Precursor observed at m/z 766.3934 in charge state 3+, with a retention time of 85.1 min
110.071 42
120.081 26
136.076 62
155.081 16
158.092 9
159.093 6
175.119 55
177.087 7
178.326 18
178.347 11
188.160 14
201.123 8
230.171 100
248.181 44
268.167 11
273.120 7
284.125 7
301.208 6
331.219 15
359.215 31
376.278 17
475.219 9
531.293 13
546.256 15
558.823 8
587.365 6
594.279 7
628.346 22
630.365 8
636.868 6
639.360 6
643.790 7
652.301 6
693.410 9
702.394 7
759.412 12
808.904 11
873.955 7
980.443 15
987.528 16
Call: [TMT6plex]-ELTEEK[TMT6plex]ESAFEFLSSA with a sodium ion in place of a proton (+21.982 Da) (unlocalised)
Confidence in the match: low
Peak annotations:
y2	177.087
y9	980.443
b1	359.215
b4	702.394
a1	331.219
F immonium	120.081
tag ion	230.171

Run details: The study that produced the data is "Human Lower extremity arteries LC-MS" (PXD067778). The sample comes from Homo sapiens. Experimental condition: material: lower extremity artery. Digested with trypsin. The measurements used TripleTOF 5600 as the mass spectrometer and HCD for fragmentation.